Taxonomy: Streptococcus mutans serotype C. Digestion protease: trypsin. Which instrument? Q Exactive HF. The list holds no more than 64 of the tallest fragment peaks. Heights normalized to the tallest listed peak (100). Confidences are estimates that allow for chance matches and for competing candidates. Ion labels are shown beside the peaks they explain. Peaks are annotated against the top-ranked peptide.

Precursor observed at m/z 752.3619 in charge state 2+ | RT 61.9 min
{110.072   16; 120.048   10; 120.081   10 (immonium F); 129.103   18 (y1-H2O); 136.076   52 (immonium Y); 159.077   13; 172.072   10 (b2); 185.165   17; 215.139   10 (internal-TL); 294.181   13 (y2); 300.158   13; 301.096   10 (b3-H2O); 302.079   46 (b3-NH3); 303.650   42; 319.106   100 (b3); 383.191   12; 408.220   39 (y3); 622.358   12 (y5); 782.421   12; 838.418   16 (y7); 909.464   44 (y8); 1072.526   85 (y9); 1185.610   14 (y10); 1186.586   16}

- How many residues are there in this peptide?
  Its length is 13 residues.

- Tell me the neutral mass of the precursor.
  Subtract 1.00728 from the m/z and multiply the result by 2: 1502.709 Da.

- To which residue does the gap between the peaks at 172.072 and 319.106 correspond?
  For a gap of 147.034, the match is methionine (M) with oxidation, with residue mass 147.035.

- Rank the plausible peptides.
  NGM[Oxidation]IYATDTLNFK
ID confidence: confident

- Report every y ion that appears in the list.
  y2, y3, y5, y7, y8, y9 and y10.

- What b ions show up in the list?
  b2 and b3.